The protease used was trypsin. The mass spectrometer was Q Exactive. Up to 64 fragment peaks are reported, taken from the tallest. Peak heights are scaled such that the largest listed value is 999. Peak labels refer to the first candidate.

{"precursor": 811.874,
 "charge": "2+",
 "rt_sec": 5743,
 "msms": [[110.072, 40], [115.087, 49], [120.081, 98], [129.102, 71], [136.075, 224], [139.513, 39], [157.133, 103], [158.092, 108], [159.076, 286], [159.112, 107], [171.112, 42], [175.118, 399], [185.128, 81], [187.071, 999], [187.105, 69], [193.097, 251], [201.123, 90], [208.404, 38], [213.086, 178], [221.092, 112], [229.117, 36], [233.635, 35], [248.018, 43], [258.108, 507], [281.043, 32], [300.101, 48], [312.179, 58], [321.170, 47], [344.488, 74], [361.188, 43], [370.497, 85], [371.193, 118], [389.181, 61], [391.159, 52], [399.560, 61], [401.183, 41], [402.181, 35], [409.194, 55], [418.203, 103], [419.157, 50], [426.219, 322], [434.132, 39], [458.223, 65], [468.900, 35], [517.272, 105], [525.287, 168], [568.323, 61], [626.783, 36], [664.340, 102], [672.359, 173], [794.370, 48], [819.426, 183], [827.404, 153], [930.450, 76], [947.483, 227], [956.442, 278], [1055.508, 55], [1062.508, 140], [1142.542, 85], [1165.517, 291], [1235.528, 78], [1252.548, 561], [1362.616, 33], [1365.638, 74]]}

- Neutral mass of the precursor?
  Computed: 1621.733 Da. Method: (m/z − 1.00728) × 2.

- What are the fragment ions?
  175.118: y1 +R, 312.179: y2 +H, 426.219: y3 +N, 525.287: y4 +V, 672.359: y5 +F, 819.426: y6 +F, 947.483: y7 +Q, 1062.508: y8 +D, 1165.517: y9 +C, 1252.548: y10 +S, 626.783: y10++, 1365.638: y11 +L, 187.071: b2 +DA, 258.108: b3 +A, 371.193: b4 +L, 458.223: b5 +S, 158.092: y1-NH3, 409.194: y3-NH3, 930.450: y7-NH3, 1235.528: y10-NH3, 159.076: a2, 157.133: internal AL-CO, 185.128: internal AL, 201.123: internal LS, 361.188: internal FVN, 391.159: internal DQF, 419.157: internal LSCD, 434.132: internal SCDQ, 110.072: imm. H, 120.081: imm. F

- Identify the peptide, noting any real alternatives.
  DAALSCDQFFVNHR [99%]

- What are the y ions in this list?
  y1, y2, y3, y4, y5, y6, y7, y8, y9, y10 and y11.

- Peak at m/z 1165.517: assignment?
  Peak m/z 1165.517 -> y9: the last 9 residues (CDQFFVNHR), charge 1+.